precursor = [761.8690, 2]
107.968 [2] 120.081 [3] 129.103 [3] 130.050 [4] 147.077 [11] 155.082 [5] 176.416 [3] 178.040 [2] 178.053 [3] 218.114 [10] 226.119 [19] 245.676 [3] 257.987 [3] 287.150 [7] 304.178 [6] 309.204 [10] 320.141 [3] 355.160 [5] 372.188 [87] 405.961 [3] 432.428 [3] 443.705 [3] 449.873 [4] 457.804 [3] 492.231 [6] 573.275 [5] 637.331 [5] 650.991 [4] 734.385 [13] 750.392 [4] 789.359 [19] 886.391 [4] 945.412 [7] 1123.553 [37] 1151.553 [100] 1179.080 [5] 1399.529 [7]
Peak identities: 1151.553: b_11, 372.188: y_4, 1123.553: a_11, 226.119: internal-APG, 789.359: b_7, 734.385: y_8, 147.077: y_1, 218.114: y_2, 287.150: b_2-NH3, 304.178: b_2, 492.231: b_9²⁺, 155.082: internal-PG, 637.331: y_7, 573.275: b_5, 355.160: y_4-NH3, 130.050: y_1-NH3, 886.391: b_8, 443.705: b_8²⁺, 120.081: immonium F
Sequence: FRPGDSEPPPAPGAQ
Estimated probability: 99%
Lower-ranked matches: none found
Monoisotopic mass: 1521.7212 Da; Precursor mass error: +1.5 ppm; Backbone bonds with an ion: 8 of 14; Organism: Homo sapiens; Precursor neutral mass: 1521.723 Da

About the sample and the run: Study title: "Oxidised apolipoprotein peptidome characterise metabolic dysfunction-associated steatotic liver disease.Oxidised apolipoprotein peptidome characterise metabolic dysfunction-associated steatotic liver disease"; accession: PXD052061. Sample organism: Homo sapiens. Sample details: material: serum. No protease was added before measurement. Mass spectrometer used: Q Exactive.